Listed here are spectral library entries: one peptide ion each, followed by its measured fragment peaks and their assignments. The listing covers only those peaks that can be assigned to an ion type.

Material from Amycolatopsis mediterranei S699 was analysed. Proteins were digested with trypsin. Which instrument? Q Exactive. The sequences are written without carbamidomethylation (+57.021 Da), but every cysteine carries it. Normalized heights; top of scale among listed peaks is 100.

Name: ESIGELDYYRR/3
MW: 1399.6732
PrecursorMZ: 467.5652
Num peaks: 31
102.055 5 a1
112.087 2 R-NH3 immonium
136.075 6 Y immonium
143.118 3 internal-IG-CO
159.076 4 internal-GE-CO
171.112 1 internal-IG
173.128 8 internal-SI-CO
175.119 13 y1
183.112 1 internal-SI-H2O
187.071 9 internal-GE
189.087 5 a2
199.070 7 b2-H2O
201.124 2 internal-SI
217.081 4 b2
300.156 2 internal-IGE
312.155 1 b3-H2O
329.176 29 y4^2
369.174 1 b4-H2O
386.689 4 y5^2
443.232 22 y6^2
477.257 2 y3-NH3
498.746 4 y7-H2O^2
507.752 11 y7^2
527.257 4 y8-H2O^2
536.263 100 y8^2
592.805 16 y9^2
636.322 6 y10^2
640.319 6 y4-NH3
755.342 7 y5-NH3
772.376 1 y5
868.425 4 y6-NH3
Posterior probability: 99%

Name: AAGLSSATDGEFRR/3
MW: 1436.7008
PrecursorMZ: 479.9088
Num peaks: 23
101.071 7 internal-AG-CO
102.055 6 E immonium
115.087 64 a2
120.081 11 F immonium
129.066 10 internal-AG
143.081 49 b2
143.117 28 internal-GL-CO
159.076 7 internal-SA
171.112 9 internal-GL
175.119 37 y1
200.103 31 b3
201.123 6 internal-LS
332.679 56 y5^2
476.236 10 y8^2
519.751 21 y9^2
554.263 6 y10-H2O^2
563.267 97 y10^2
619.807 12 y11^2
647.323 7 y5-NH3
648.320 100 y12^2
664.352 16 y5
683.839 16 y13^2
863.396 7 y7-NH3
Posterior probability: 99%